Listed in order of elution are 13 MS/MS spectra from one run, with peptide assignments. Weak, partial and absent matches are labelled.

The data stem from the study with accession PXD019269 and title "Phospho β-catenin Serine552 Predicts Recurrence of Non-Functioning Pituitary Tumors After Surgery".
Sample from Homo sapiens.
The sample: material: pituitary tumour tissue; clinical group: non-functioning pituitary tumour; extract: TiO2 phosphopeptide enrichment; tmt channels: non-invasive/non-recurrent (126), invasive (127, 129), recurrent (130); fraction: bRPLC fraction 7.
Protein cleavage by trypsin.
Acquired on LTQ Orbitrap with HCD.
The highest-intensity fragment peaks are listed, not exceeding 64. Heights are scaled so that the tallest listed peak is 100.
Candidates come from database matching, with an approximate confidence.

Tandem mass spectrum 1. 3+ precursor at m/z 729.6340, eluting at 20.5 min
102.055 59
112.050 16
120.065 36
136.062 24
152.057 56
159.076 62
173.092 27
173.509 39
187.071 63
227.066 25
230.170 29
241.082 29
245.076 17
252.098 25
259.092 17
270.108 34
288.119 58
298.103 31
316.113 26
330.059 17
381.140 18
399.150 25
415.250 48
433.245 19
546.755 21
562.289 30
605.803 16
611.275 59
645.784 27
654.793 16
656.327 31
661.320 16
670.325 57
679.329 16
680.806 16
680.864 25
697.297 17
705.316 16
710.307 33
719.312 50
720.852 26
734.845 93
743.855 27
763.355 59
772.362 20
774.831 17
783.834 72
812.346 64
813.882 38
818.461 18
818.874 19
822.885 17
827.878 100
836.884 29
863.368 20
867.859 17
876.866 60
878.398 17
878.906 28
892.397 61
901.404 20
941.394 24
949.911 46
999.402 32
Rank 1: [TMT6plex]-GQPRS[Phospho]QEESEEGEEDAT 99%
PTMs: a TMT 6/10/11-plex tag on the N-terminus and phosphorylation on S5; Protein match: Secretogranin-1 (CHGB, P05060); Observed mass: 2185.880 Da
Matched peaks:
102.055	y1-H2O
120.065	y1
159.076	internal-EG-CO
173.092	y2-H2O
187.071	internal-EG
227.066	internal-ED-H2O
230.170	cleaved tag
241.082	internal-EE-H2O
245.076	internal-ED
259.092	internal-EE
288.119	y3-H2O
298.103	internal-EEG-H2O
316.113	internal-EEG
415.250	b2
433.245	b6-H3PO4²⁺
546.755	b7²⁺
562.289	b8-H3PO4²⁺
605.803	b9-H3PO4²⁺
611.275	b8²⁺
645.784	b9-H2O²⁺
654.793	b9²⁺
670.325	b10-H3PO4²⁺
710.307	b10-H2O²⁺
719.312	b10²⁺
734.845	b11-H3PO4²⁺
763.355	b12-H3PO4²⁺
774.831	b11-H2O²⁺
783.834	b11²⁺
812.346	b12²⁺
827.878	b13-H3PO4²⁺
867.859	b13-H2O²⁺
876.866	b13²⁺
892.397	b14-H3PO4²⁺
941.394	b14²⁺
949.911	b15-H3PO4²⁺

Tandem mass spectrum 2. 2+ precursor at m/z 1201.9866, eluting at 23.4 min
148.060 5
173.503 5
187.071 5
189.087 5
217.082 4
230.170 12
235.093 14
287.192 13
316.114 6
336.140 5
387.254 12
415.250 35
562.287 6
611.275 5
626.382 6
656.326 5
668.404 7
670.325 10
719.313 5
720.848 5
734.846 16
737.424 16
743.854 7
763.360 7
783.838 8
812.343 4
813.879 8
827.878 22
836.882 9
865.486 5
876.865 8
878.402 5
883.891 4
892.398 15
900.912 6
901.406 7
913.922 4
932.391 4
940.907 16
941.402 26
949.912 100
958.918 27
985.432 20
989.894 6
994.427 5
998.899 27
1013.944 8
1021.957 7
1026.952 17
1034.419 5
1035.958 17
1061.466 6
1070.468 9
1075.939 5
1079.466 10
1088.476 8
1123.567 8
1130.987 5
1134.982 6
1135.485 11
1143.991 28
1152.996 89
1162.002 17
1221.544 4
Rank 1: [TMT6plex]-GQPRS[Phospho]QEESEEGEEDATSE 99%
PTMs: a TMT 6/10/11-plex tag on the N-terminus and phosphorylation on S5; Protein match: Secretogranin-1 (CHGB, P05060); Observed mass: 2401.959 Da
Matched peaks:
148.060	y1
187.071	internal-EG
189.087	internal-TS
217.082	y2-H2O
230.170	cleaved tag
235.093	y2
287.192	b1
316.114	internal-EEG
336.140	y3
387.254	a2
415.250	b2
668.404	b4
670.325	b10-H3PO4²⁺
719.313	b10²⁺
734.846	b11-H3PO4²⁺
737.424	b5-H3PO4
763.360	b12-H3PO4²⁺
783.838	b11²⁺
812.343	b12²⁺
827.878	b13-H3PO4²⁺
865.486	b6-H3PO4
876.865	b13²⁺
892.398	b14-H3PO4²⁺
932.391	b14-H2O²⁺
949.912	b15-H3PO4²⁺
985.432	b16-H3PO4²⁺
989.894	b15-H2O²⁺
998.899	b15²⁺
1034.419	b16²⁺
1035.958	b17-H3PO4²⁺
1075.939	b17-H2O²⁺
1079.466	b18-H3PO4²⁺
1123.567	b8-H3PO4
1152.996	precursor-H3PO4²⁺
1221.544	b8

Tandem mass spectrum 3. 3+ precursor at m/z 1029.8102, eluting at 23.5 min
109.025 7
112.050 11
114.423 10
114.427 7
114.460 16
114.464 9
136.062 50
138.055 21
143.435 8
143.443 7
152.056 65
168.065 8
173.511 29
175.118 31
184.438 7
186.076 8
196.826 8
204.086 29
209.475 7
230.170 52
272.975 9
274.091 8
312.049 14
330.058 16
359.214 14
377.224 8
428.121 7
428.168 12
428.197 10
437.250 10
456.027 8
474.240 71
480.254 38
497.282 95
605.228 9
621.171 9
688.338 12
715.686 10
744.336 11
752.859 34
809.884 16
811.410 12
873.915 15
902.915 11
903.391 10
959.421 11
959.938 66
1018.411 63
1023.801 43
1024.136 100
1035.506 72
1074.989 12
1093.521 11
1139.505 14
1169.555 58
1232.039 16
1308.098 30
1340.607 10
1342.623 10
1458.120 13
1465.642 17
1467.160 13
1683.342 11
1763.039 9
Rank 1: [TMT6plex]-EDGNEEDK[TMT6plex]ENQGDETQGQ[Deamidated]QPPQR 50%; [TMT6plex]-EDGNEEDK[TMT6plex]ENQGDETQGQQ[Deamidated]PPQR 40%; [TMT6plex]-EDGNEEDK[TMT6plex]ENQGDETQ[Deamidated]GQQPPQR 5%
Protein match: Y-box-binding protein 1 (YBX1, P67809); Observed mass: 3086.409 Da
Matched peaks, assuming the first:
175.118	y1
230.170	cleaved tag
359.214	b1
474.240	b2
480.254	y4-NH3
497.282	y4
688.338	b8²⁺
744.336	b9-NH3²⁺
752.859	b9²⁺
809.884	b10²⁺
811.410	y7
873.915	b11²⁺
903.391	b6
959.938	b13²⁺
1018.411	b7
1023.801	precursor-H2O³⁺
1024.136	precursor-NH3³⁺
1035.506	y16²⁺
1074.989	b15²⁺
1169.555	y10
1232.039	b18²⁺

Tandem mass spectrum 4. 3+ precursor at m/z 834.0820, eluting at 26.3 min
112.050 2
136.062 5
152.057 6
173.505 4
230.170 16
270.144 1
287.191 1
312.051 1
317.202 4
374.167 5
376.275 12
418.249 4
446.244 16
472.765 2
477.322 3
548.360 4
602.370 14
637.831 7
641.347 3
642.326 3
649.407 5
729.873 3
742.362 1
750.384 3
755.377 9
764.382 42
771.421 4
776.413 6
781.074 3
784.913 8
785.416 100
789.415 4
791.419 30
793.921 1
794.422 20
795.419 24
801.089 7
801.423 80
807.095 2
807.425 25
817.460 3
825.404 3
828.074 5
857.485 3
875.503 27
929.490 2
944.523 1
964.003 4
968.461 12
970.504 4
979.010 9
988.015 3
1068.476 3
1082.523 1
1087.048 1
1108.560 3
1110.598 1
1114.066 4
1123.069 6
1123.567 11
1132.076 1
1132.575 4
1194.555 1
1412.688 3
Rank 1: [TMT6plex]-SEPGTTSTQRPSS[Phospho]PETATK[TMT6plex] 99%
PTMs: a TMT 6/10/11-plex tag on the N-terminus, phosphorylation on S13 and a TMT 6/10/11-plex tag on K19; Protein match: Serine/arginine repetitive matrix protein 2 (SRRM2, Q9UQ35); Observed mass: 2499.224 Da
Matched peaks:
230.170	cleaved tag
317.202	b1
376.275	y1
418.249	a2
446.244	b2
472.765	y7-H3PO4²⁺
477.322	y2
548.360	y3
637.831	b10²⁺
649.407	y4
729.873	b12²⁺
764.382	b13-H3PO4²⁺
801.423	precursor-H3PO4³⁺
828.074	precursor-H2O³⁺
857.485	y6-H2O
875.503	y6
944.523	y7-H3PO4
979.010	y17-H3PO4²⁺

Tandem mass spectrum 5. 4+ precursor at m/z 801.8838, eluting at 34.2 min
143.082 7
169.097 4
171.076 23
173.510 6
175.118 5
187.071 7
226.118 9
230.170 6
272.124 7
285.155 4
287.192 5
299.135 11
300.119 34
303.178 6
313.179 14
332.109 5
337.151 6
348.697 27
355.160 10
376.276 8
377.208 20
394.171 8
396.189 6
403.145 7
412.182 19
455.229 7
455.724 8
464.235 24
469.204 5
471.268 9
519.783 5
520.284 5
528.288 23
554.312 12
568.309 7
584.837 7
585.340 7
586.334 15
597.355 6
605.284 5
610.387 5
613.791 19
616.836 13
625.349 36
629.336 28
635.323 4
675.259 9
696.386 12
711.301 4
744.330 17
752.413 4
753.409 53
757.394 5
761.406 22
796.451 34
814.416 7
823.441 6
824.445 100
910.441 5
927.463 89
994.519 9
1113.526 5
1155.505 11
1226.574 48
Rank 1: [TMT6plex]-GPP[Oxidation]GAAGAP[Oxidation]GP[Oxidation]QGFQGPAGEP[Oxidation]GEP[Oxidation]GQTGPAGAR 35%; [TMT6plex]-GPP[Oxidation]GAAGAP[Oxidation]GPQGFQGP[Oxidation]AGEP[Oxidation]GEP[Oxidation]GQTGPAGAR 35%
Observed mass: 3203.506 Da
Matched peaks, assuming the first:
143.082	internal-AA
169.097	internal-PA
171.076	internal-P[Oxidation]G
175.118	y1
187.071	internal-GE
226.118	internal-GPA
230.170	cleaved tag
287.192	b1
299.135	internal-GP[Oxidation]Q
300.119	internal-GEP[Oxidation]
303.178	y3
355.160	internal-AP[Oxidation]GP[Oxidation]
412.182	internal-P[Oxidation]GP[Oxidation]Q
455.229	y10-H2O²⁺
455.724	y10-NH3²⁺
464.235	y10²⁺
469.204	internal-P[Oxidation]GP[Oxidation]QG
471.268	y5
528.288	y6
554.312	b4
597.355	a5
613.791	y13²⁺
625.349	b5
629.336	y7
696.386	b6
753.409	b7
757.394	y8
796.451	a8
814.416	y9
824.445	b8
910.441	y10-NH3
927.463	y10
994.519	b10
1113.526	y12
1226.574	y13

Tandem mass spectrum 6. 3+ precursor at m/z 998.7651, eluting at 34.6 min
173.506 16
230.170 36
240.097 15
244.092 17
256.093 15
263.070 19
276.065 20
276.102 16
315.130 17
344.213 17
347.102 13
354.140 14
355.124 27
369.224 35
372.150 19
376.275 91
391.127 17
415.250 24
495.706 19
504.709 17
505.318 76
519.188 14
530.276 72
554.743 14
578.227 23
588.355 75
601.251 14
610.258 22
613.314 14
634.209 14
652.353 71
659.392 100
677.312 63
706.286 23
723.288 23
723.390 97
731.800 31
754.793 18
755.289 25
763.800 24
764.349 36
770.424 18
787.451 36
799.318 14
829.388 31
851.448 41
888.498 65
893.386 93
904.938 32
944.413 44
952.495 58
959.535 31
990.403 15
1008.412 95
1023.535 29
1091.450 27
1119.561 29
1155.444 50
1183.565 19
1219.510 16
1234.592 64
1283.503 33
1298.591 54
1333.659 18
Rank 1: [TMT6plex]-NADM[Dioxidation]SEDMQQDAVDC[Carbamidomethyl]ATQAM[Oxidation]EK[TMT6plex] 75%; [TMT6plex]-NADMSEDM[Dioxidation]QQDAVDC[Carbamidomethyl]ATQAM[Oxidation]EK[TMT6plex] 10%
Protein match: Dynein light chain 2, cytoplasmic (DYNLL2, Q96FJ2); Observed mass: 2993.273 Da
Matched peaks, assuming the first:
230.170	cleaved tag
315.130	internal-QDA
344.213	b1
347.102	internal-DC[Carbamidomethyl]A
372.150	internal-QQD
376.275	y1
415.250	b2
505.318	y2
530.276	b3
588.355	y3-CH4SO
652.353	y3
659.392	y4-CH4SO
723.390	y4
787.451	y5-CH4SO
851.448	y5
888.498	y6-CH4SO
952.495	y6
959.535	y7-CH4SO
1023.535	y7
1119.561	y8-CH4SO
1155.444	b8
1183.565	y8
1234.592	y9-CH4SO
1283.503	b9
1298.591	y9
1333.659	y10-CH4SO

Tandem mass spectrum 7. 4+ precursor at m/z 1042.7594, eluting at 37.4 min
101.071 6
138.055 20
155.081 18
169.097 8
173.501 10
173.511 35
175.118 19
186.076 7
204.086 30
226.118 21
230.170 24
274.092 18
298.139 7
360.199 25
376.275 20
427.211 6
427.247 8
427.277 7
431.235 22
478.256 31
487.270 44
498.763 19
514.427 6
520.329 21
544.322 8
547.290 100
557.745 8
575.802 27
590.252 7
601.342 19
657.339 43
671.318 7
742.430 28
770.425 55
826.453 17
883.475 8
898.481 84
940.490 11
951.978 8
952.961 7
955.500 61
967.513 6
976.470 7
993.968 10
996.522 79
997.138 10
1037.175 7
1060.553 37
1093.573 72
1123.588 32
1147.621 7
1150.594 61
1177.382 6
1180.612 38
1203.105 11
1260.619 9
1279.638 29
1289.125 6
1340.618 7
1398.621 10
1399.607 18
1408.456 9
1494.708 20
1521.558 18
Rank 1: [TMT6plex]-AGEP[Oxidation]GLQGPAGPP[Oxidation]GEK[TMT6plex]GEP[Oxidation]GDDGPSGAEGPP[Oxidation]GPQGLAGQR 70%
Observed mass: 4167.008 Da
Matched peaks:
101.071	imm. Q
155.081	internal-GP
169.097	internal-PA
175.118	y1
226.118	internal-PQ
230.170	cleaved tag
360.199	y3
431.235	y4
487.270	b3
498.763	y10²⁺
544.322	y5
547.290	y11²⁺
575.802	y12²⁺
601.342	y6
657.339	b5
742.430	a6
770.425	b6
826.453	y8
883.475	y9
898.481	b7
955.500	b8
967.513	b16²⁺
996.522	y10
1060.553	b18²⁺
1093.573	y11
1123.588	b10
1150.594	y12
1180.612	b11
1203.105	b21²⁺
1260.619	b22²⁺
1279.638	y13
1289.125	b23²⁺

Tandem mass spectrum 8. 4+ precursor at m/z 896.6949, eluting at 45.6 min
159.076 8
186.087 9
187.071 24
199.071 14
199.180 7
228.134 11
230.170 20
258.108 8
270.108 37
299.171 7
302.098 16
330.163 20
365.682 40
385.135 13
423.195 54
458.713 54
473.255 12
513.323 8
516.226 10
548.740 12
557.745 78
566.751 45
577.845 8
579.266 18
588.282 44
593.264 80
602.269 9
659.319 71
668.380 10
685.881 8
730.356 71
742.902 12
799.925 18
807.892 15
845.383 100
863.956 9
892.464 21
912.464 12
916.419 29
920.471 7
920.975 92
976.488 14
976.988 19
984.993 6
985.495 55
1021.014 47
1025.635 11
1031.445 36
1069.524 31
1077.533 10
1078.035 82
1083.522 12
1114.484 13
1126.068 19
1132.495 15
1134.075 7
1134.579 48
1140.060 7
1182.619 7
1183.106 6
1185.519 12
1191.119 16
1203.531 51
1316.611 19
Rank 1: not identified
Observed mass: 3582.750 Da

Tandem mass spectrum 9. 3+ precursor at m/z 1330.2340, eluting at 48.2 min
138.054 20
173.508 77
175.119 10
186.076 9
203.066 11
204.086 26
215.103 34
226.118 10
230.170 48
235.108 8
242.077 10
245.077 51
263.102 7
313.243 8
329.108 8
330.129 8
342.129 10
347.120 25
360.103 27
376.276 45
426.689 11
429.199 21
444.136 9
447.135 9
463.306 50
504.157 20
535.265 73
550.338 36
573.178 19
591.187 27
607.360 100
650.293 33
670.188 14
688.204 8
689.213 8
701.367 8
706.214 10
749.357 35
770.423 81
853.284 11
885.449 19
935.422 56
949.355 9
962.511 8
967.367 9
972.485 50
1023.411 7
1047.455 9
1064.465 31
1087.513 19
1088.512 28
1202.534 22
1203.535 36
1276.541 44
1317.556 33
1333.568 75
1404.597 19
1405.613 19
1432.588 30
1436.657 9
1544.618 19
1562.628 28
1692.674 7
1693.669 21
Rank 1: VDVDEYDENK[TMT6plex]FVDEEDGGDGQAGPDEGEVDSC[Carbamidomethyl]LR 90%
PTMs: a TMT 6/10/11-plex tag on K10 and carbamidomethylation on C32; Protein match: Actin-related protein 2/3 complex subunit 5 (ARPC5, O15511); Observed mass: 3987.680 Da
Matched peaks:
175.119	y1
215.103	b2
226.118	internal-AGP
230.170	cleaved tag
330.129	internal-DVD
342.129	internal-PDE
429.199	b4
535.265	y4
650.293	y5
749.357	y6
935.422	y8
1023.411	y20-NH3²⁺
1064.465	y9
1276.541	y11
1333.568	y12
1404.597	y13
1405.613	b24²⁺
1436.657	b10

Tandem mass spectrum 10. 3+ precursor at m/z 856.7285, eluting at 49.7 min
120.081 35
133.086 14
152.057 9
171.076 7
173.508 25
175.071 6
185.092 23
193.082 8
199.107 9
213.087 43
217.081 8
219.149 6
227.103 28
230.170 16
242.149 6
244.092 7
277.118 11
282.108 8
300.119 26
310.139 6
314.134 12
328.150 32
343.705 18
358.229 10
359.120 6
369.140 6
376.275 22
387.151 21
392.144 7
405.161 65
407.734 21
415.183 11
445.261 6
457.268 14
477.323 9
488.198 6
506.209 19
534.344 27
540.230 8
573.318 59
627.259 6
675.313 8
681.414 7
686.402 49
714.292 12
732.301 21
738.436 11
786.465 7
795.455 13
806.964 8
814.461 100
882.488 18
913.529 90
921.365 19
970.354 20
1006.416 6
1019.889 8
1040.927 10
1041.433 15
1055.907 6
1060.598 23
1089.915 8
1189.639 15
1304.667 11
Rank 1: [TMT6plex]-QSQIQVFEDGADTTSPETPDSS 99%
PTMs: a TMT 6/10/11-plex tag on the N-terminus; Protein match: Dynactin subunit 1 (DCTN1, Q14203); Observed mass: 2567.164 Da
Matched peaks:
120.081	imm. F
175.071	y2-H2O
185.092	internal-SP
193.082	y2
199.107	internal-TP
213.087	internal-PD
217.081	internal-DT
227.103	internal-PE
230.170	cleaved tag
242.149	internal-QI
244.092	internal-DGA
277.118	internal-FE
282.108	internal-PDS-H2O
300.119	internal-PDS
310.139	internal-PET-H2O
314.134	internal-SPE
328.150	internal-PET
358.229	b1
359.120	internal-DGAD
387.151	y4-H2O
392.144	internal-FED
405.161	y4
415.183	internal-TSPE
445.261	b2
488.198	y5-H2O
506.209	y5
540.230	internal-PETPD
573.318	b3
627.259	internal-PETPDS
686.402	b4
714.292	y7-H2O
732.301	y7
786.465	a5
814.461	b5
913.529	b6
1060.598	b7
1189.639	b8
1304.667	b9

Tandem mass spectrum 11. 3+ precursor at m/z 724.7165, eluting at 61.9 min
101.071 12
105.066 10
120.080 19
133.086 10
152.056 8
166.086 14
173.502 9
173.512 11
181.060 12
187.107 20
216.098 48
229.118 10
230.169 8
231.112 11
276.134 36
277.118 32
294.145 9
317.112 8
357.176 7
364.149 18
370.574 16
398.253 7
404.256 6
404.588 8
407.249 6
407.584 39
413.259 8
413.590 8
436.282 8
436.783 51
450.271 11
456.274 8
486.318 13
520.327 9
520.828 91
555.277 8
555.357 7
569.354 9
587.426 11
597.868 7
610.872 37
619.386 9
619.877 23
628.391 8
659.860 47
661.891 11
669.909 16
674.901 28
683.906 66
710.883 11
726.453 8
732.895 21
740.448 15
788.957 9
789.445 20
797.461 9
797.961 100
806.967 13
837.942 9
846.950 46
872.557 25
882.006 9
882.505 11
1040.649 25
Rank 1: [TMT6plex]-K[TMT6plex]LGDVS[Phospho]PTQIDVSQF 99%
PTMs: a TMT 6/10/11-plex tag on the N-terminus, a TMT 6/10/11-plex tag on K1 and phosphorylation on S6; Protein match: Microtubule-associated protein 1B (MAP1B, P46821); Observed mass: 2171.128 Da
Matched peaks:
101.071	imm. Q
120.080	imm. F
166.086	y1
187.107	internal-VS
216.098	internal-SQ
229.118	internal-ID
230.169	cleaved tag
276.134	y2-H2O
277.118	y2-NH3
294.145	y2
357.176	internal-QID
364.149	y3-NH3
436.783	b4²⁺
486.318	b5²⁺
520.828	b6-H3PO4²⁺
555.277	internal-PTQID
569.354	b7-H3PO4²⁺
587.426	b1
619.877	b8-H3PO4²⁺
659.860	b8-H2O²⁺
683.906	b9-H3PO4²⁺
732.895	b9²⁺
740.448	b10-H3PO4²⁺
789.445	b10²⁺
797.961	b11-H3PO4²⁺
837.942	b11-H2O²⁺
846.950	b11²⁺
872.557	b4
1040.649	b6-H3PO4

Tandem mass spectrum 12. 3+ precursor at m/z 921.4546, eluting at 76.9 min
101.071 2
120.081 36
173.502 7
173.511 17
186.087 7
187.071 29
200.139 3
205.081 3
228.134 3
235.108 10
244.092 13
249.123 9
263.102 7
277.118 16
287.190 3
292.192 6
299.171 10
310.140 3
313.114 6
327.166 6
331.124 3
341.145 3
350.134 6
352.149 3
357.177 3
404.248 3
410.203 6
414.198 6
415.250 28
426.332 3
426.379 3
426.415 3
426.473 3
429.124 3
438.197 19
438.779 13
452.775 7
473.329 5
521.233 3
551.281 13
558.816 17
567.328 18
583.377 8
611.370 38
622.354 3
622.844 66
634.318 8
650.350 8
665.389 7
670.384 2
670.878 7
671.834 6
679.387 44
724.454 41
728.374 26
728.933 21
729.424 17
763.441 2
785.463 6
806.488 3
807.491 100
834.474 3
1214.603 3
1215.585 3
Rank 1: [TMT6plex]-GQPVLT[Phospho]PPDQLVIANIDQSDFEG 90%
PTMs: a TMT 6/10/11-plex tag on the N-terminus and phosphorylation on T6; Protein match: Protein kinase C alpha type (PRKCA, P17252); Observed mass: 2761.342 Da
Matched peaks:
101.071	imm. Q
120.081	imm. F
187.071	y2-H2O
205.081	y2
287.190	b1
299.171	internal-IAN
310.140	internal-PPD
313.114	internal-DQS-H2O
331.124	internal-DQS
341.145	internal-PDQ
350.134	internal-SDF
352.149	y3
357.177	internal-DQL
414.198	internal-ANID
415.250	b2
438.197	internal-PPDQ
551.281	internal-PPDQL
583.377	a4
611.370	b4
650.350	internal-PPDQLV
724.454	b5
807.491	b6-H3PO4
1214.603	b9

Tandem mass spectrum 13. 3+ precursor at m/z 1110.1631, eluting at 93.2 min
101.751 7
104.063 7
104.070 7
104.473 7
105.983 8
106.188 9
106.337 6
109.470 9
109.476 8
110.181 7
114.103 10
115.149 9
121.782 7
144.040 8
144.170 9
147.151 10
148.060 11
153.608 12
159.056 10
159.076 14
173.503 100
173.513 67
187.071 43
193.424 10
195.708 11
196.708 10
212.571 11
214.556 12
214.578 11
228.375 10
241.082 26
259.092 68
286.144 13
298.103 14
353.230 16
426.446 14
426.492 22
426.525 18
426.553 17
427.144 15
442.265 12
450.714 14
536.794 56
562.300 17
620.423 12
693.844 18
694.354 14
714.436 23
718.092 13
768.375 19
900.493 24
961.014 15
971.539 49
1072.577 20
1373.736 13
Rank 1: [TMT6plex]-AVNSLGEATC[Carbamidomethyl]TAELIVETM[Oxidation]EEGEGEGEEE 60%
Observed mass: 3327.467 Da
Matched peaks:
148.060	y1
259.092	y2-H2O
714.436	b5
900.493	b7
971.539	b8
1072.577	b9